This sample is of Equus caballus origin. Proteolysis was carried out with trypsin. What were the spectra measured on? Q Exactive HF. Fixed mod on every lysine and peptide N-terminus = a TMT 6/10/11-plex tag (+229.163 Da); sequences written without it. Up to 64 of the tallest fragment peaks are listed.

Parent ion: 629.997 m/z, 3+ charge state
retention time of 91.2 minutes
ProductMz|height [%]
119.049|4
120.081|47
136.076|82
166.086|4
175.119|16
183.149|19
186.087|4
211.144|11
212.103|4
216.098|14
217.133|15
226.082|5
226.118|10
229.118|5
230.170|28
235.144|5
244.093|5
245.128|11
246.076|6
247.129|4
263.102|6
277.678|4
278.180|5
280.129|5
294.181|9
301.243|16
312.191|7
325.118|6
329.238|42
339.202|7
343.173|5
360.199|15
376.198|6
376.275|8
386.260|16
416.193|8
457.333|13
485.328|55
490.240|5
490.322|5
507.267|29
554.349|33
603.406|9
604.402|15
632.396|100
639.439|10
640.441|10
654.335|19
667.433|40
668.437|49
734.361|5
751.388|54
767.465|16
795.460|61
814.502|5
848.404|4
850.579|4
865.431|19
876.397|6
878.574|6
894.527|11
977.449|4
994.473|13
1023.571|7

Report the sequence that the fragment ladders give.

For precursor m/z 629.997 and charge 3+: neutral mass 1886.969 Da.

y ions read from the C-terminal end; the starting point is water plus a proton (19.018):
y1 175.119: +156.101 = R
y3 360.199: +185.080 = a gap that may be A + N, or G + Q (this step gives no order)
y4 507.267: +147.068 = F
y5 654.335: +147.068 = F
y6 751.388: +97.053 = P
y7 865.431: +114.043 = N
y8 994.473: +129.042 = E
From the final y ion to the whole peptide (MH+): 893.50 = residues not identified by this step

Reading from the N-terminal end, the b series starts at a proton (1.007):
b1 329.238: +328.231 = V with the terminal +229.16
b2 386.260: +57.022 = G
b3 485.328: +99.068 = V
b4 632.396: +147.068 = F
b5 795.460: +163.064 = Y
b6 894.527: +99.067 = V
b7 1023.571: +129.044 = E

Partial sequence: VGVFYVENPFF[185.080 Da]R.

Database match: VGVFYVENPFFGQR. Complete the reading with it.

Gap 185.080 -> GQ (185.080)
Whole peptide: calculated 1886.988 Da, measured 1886.969.

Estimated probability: 0.99
Annotation: 120.081 F immonium; 136.076 Y immonium; 175.119 y1; 186.087 int GQ; 212.103 int NP; 216.098 int EN-CO; 217.133 int PF-CO; 226.082 int EN-H2O; 229.118 int VE; 230.170 tag ion; 244.093 int EN; 245.128 int PF; 301.243 a1; 329.238 b1; 343.173 y3-NH3; 360.199 y3; 376.198 y6++; 386.260 b2; 457.333 a3; 485.328 b3; 490.240 y4-NH3; 507.267 y4; 604.402 a4; 632.396 b4; 654.335 y5; 734.361 y6-NH3; 751.388 y6; 767.465 a5; 795.460 b5; 848.404 y7-NH3; 865.431 y7; 894.527 b6; 977.449 y8-NH3; 994.473 y8; 1023.571 b7